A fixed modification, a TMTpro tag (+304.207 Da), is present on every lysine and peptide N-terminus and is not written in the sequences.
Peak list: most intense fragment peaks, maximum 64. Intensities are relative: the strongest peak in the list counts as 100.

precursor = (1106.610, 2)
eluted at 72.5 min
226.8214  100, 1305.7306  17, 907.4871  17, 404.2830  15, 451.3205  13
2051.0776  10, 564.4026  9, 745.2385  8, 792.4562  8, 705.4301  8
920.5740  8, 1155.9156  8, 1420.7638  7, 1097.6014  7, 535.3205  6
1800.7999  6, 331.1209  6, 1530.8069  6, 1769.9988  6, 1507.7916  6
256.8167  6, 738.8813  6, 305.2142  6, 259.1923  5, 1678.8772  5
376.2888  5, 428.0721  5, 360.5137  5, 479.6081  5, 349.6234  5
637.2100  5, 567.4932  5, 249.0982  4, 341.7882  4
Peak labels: 451.32 = y1 | 564.40 = y2 | 920.57 = y5 | 1305.73 = y9 | 1420.76 = y10 | 1507.79 = y11 | 404.28 = b1 | 535.32 = b2 | 705.43 = b4 | 792.46 = b5 | 907.49 = b6 | 376.29 = a1 | 1097.60 = prec-H2O^2+ | 305.21 = intact tag
Possible peptides:
1. VMGLSN(deam)GQAEVQELK | 0.99
Mods: deamidation on N6
Molecular formula: C83[13C]14H164N20[15N]4O31S
Calculated monoisotopic mass: 2211.2066 Da
Matched intensity: 38%
Backbone bonds with an ion: 8 of 14
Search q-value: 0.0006
Protein: Alanine--tRNA ligase (alaS, P61698)
Species: Bdellovibrio bacteriovorus
Stretches of unproven order: G3-L4, G7-E10, V11-E13

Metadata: Cleavage enzyme: trypsin. Instrument of acquisition: Orbitrap Fusion Lumos.